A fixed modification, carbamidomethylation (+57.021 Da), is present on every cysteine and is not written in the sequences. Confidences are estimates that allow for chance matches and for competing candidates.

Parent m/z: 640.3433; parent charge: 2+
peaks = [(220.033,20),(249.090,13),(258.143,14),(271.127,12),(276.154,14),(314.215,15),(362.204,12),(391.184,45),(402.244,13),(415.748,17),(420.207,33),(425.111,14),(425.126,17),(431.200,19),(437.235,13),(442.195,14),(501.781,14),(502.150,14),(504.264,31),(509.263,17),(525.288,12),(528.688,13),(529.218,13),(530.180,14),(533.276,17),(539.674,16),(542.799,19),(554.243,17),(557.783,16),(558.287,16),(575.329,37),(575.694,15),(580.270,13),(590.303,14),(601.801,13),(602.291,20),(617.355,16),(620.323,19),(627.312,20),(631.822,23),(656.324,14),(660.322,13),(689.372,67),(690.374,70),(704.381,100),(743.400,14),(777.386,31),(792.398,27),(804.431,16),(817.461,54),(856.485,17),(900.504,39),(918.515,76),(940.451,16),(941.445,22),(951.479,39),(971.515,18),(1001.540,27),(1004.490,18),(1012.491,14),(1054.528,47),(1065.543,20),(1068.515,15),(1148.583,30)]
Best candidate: LTM(ox)TISLLDEK - confident
Elemental formula: C55H98N12O20S
Explained intensity: 35%
Order not shown by the fragments: L1-T2, E10-K11
Identified fragments:
y2 276.15
y3 391.18
y4 504.26
y5 617.36
y6 704.38
y7 817.46
y8 918.52
y9 1065.54
y9^2 533.28
y2-H2O 258.14
y8-H2O 900.50
y9-CH4SO 1001.54
y10-H2O 1148.58
b5-H2O 558.29
prec-NH3^2 631.82

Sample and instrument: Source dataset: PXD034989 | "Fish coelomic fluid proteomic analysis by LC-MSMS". The protease used was trypsin. Source instrument: timsTOF Pro.